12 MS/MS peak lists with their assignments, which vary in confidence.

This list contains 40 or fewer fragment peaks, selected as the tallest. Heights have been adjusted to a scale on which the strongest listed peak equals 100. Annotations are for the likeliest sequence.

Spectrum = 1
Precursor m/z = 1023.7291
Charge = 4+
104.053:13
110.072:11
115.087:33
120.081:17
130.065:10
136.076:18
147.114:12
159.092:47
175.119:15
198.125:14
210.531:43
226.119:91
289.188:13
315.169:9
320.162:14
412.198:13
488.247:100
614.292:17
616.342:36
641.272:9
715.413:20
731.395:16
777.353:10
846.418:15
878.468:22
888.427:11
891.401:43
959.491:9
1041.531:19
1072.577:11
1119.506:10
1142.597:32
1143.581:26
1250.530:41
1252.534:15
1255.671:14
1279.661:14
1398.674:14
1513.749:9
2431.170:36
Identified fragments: none made
ID: unknown
Measured neutral mass: 4090.887 Da

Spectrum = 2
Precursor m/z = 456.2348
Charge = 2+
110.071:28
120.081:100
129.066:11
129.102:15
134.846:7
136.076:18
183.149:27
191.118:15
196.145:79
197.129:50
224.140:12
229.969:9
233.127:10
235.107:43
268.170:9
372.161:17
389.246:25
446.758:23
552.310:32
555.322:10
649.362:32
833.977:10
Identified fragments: 389.25 is y3 | 552.31 is y4 | 649.36 is y5 | 235.11 is a2 | 120.08 is imm(F) | 136.08 is imm(Y)
ID: DFPYTVR[+14.0157]
Assignment confidence: 0.85
Alternatives: something unlisted, probability 0.15
Calculated mass: 910.4549 Da; Precursor mass error: +0.2 ppm; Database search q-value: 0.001; Measured neutral mass: 910.455 Da; Order not shown by the fragments: D1-F2, T5-R7

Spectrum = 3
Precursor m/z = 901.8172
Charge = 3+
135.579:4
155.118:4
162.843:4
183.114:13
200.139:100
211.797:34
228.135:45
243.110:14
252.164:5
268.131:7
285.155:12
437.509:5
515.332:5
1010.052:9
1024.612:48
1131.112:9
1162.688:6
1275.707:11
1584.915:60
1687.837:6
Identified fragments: 515.33 is y5 | 1024.61 is y10 | 1275.71 is y12 | 1584.92 is y15 | 1010.05 is y18++ | 1131.11 is y21++ | 228.14 is b2 | 285.16 is b3 | 268.13 is b3-NH3 | 200.14 is a2 | 243.11 is GGQ internal
ID: NIGSAGGQWFTPVINHPEVAILGIGR
Assignment confidence: 0.90
Calculated mass: 2702.4293 Da; Precursor mass error: +0.2 ppm; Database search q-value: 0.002; Measured neutral mass: 2702.430 Da; Order not shown by the fragments: N1-I2, S4-A5, G6-Q8, W9-T11, P12-I14, N15-H16, P17-I21, L22-R26

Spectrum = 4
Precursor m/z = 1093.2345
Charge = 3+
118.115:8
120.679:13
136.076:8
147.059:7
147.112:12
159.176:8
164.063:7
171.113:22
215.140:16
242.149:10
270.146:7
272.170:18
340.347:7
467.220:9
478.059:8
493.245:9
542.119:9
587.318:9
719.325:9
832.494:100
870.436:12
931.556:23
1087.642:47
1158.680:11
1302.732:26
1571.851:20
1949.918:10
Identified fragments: 147.11 is y1 | 832.49 is y8 | 931.56 is y9 | 1087.64 is y11 | 1158.68 is y12 | 1302.73 is y14 | 1571.85 is y17 | 171.11 is b2 | 242.15 is b3 | 870.44 is b9 | 215.14 is TI internal | 270.15 is ATP internal | 587.32 is PGTLFA internal
ID: AVATNEVNAAM[+15.9949]GTIC[+71.0371]ATPTAGSAGVVPGTLFAVK as its M+1 isotope
Assignment confidence: 0.85
Alternatives: something unlisted, probability 0.15
Measured neutral mass: 3276.682 Da (M+1 peak)

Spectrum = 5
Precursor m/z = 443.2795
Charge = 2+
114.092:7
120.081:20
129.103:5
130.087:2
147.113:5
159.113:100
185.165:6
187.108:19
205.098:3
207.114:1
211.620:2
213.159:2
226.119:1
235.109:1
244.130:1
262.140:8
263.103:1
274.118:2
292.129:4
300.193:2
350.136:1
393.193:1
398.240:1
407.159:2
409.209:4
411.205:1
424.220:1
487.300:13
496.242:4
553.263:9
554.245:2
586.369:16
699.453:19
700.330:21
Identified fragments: 487.30 is y4 | 586.37 is y5 | 699.45 is y6 | 187.11 is b2 | 300.19 is b3 | 159.11 is a2 | 185.17 is VI-CO internal | 213.16 is VI internal | 398.24 is IVNA internal
ID: SVIVNALR[+14.0157]
Assignment confidence: 0.35
Alternatives: something unlisted, probability 0.65
Measured neutral mass: 884.544 Da

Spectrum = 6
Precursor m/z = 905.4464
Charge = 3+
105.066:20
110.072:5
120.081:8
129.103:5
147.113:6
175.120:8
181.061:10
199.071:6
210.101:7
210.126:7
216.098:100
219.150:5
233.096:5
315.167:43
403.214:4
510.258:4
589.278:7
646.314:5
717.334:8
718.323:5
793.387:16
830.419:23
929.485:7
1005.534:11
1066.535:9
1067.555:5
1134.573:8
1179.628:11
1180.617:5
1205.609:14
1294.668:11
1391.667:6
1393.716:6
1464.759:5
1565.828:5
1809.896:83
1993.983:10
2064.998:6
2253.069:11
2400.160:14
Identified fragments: 403.21 is y3 | 589.28 is y5 | 717.33 is y6 | 830.42 is y7 | 929.49 is y8 | 1066.54 is y9 | 1179.63 is y10 | 1294.67 is y11 | 1393.72 is y12 | 1464.76 is y13 | 1565.83 is y14 | 1993.98 is y18 | 2065.00 is y19 | 2253.07 is y21 | 2400.16 is y22 | 216.10 is b2 | 315.17 is b3 | 199.07 is b2-NH3 | 110.07 is imm(H) | 120.08 is imm(F)
ID: SQVFSTAADNQTAVDIHVLQGERPM
Assignment confidence: 0.99
Calculated mass: 2713.3130 Da; Precursor mass error: +1.6 ppm; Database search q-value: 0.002; Measured neutral mass: 2713.317 Da; Order not shown by the fragments: S1-Q2, S5-T6, A8-Q11, G21-E22, R23-M25

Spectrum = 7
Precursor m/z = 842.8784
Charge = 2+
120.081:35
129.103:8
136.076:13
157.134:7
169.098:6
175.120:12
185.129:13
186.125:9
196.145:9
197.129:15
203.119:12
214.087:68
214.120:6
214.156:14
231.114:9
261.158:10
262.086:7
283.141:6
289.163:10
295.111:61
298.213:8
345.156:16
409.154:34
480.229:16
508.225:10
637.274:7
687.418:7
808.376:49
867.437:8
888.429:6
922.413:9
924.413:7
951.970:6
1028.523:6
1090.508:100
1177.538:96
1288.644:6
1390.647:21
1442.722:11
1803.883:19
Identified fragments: 175.12 is y1 | 289.16 is y2 | 808.38 is y6 | 922.41 is y7 | 1090.51 is y9 | 1177.54 is y10 | 1390.65 is y12 | 295.11 is b2 | 409.15 is b3 | 508.23 is b4 | 637.27 is y4-NH3 | 231.11 is b2-CH4SO | 345.16 is b3-CH4SO | 480.23 is a4 | 169.10 is PA internal | 186.13 is NV-CO internal | 214.12 is NV internal | 262.09 is M[+15.9949]N internal | 283.14 is PAN internal | 120.08 is imm(F)
ID: FM[+15.9949]NVSPANPGW[+31.9898]FNR
Assignment confidence: 0.85
Alternatives: something unlisted, probability 0.15
Calculated mass: 1683.7464 Da; Precursor mass error: -2.4 ppm; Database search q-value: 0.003; Measured neutral mass: 1683.742 Da; Order not shown by the fragments: F1-M2, P6-A7, P9-F12

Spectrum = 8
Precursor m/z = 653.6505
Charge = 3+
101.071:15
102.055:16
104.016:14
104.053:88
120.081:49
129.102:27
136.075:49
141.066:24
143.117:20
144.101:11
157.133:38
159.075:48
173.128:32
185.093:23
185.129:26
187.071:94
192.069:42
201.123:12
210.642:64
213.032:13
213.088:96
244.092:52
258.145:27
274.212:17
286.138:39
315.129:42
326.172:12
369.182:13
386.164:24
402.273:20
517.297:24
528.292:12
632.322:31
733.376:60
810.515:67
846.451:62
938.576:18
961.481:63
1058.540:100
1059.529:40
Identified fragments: none made
ID: unidentified
Measured neutral mass: 1957.930 Da

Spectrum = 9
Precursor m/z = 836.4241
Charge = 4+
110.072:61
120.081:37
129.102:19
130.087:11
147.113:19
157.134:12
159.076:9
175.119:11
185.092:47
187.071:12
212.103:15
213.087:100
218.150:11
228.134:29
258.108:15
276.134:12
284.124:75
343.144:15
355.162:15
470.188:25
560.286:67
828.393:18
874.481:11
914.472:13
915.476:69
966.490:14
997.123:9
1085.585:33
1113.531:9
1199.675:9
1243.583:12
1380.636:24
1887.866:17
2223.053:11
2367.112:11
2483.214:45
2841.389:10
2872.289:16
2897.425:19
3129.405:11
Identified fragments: none made
ID: not identified
Measured neutral mass: 3341.667 Da

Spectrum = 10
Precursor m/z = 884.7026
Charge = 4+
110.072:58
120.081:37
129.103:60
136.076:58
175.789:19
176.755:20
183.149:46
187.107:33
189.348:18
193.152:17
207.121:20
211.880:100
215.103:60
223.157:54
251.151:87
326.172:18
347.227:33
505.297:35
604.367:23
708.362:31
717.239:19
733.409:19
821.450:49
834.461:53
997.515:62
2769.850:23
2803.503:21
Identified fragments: none made
ID: unassigned
Measured neutral mass: 3534.781 Da

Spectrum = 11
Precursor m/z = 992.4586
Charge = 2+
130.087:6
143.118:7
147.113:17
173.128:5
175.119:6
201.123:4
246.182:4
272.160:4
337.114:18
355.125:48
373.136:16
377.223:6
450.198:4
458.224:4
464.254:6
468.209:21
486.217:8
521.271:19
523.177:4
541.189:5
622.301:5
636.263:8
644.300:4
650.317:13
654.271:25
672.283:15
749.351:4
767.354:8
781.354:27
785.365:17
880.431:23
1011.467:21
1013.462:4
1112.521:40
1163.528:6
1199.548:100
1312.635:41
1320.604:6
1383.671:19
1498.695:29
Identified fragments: 147.11 is y1 | 246.18 is y2 | 377.22 is y3 | 464.25 is y4 | 521.27 is y5 | 650.32 is y6 | 781.35 is y7 | 880.43 is y8 | 1011.47 is y9 | 1112.52 is y10 | 1199.55 is y11 | 1312.64 is y12 | 1383.67 is y13 | 1498.70 is y14 | 373.14 is b4 | 486.22 is b5 | 672.28 is b7 | 785.37 is b8 | 130.09 is y1-NH3 | 355.13 is b4-H2O | 468.21 is b5-H2O | 654.27 is b7-H2O | 767.35 is b8-H2O | 458.22 is a5 | 173.13 is LS-CO internal | 201.12 is LS internal | 272.16 is ALS internal
ID: N[-17.0265]SSTIDALSTMVMEGSMVK
Assignment confidence: 0.70
Alternatives: something unlisted, probability 0.30
Measured neutral mass: 1982.903 Da

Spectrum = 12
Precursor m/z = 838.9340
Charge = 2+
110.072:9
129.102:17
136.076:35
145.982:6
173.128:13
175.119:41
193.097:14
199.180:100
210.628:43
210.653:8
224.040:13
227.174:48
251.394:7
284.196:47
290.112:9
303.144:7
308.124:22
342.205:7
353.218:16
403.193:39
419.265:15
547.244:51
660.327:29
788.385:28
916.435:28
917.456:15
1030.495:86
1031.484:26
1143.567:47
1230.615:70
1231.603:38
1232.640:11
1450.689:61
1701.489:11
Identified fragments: 175.12 is y1 | 547.24 is y4 | 660.33 is y5 | 788.39 is y6 | 916.44 is y7 | 1030.50 is y8 | 1143.57 is y9 | 1230.62 is y10 | 1450.69 is y12 | 227.17 is b2 | 284.20 is b3 | 199.18 is a2 | 290.11 is GYS-H2O internal | 308.12 is GYS internal | 136.08 is imm(Y)
ID: LLGYSINQQIE[+14.0157]NDR
Assignment confidence: 0.55
Alternatives: LLGYSINQQIEND[+14.0157]R, probability 0.30
Measured neutral mass: 1675.853 Da

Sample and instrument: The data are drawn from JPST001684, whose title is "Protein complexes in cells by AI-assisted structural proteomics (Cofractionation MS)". This sample is of Bacillus subtilis subsp. subtilis str. 168 origin. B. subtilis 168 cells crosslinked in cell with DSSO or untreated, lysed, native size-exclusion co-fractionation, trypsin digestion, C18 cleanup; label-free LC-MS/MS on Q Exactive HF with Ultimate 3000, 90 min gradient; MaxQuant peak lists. Proteolytic enzyme: trypsin.